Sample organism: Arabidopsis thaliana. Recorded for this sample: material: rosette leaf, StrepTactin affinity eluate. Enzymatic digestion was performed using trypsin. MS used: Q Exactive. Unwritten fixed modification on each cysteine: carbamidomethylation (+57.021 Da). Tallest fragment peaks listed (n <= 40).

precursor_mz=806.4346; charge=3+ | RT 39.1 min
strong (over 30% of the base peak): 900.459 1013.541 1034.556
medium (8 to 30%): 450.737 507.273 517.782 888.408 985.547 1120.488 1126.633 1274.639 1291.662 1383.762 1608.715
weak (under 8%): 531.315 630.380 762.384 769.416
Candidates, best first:
* MLREELQLLQEPGSYVGEVVK | 90%
Molecular formula: C107H177N27O34S
Matched intensity: 82%
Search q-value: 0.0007
Measured neutral mass: 2416.282 Da
Residues whose order the peaks leave open: M1-Q7, Q10-E11, P12-G13, S14-Y15, G17-K21
Fragment assignments: b7++ at 450.737 | b8++ at 507.273 | y10++ at 517.782 | y5+ at 531.315 | y6+ at 630.380 | b13++ at 769.416 | b7+ at 900.459 | a8+ at 985.547 | b8+ at 1013.541 | y10+ at 1034.556 | b9+ at 1126.633 | y12-NH3+ at 1274.639 | y12+ at 1291.662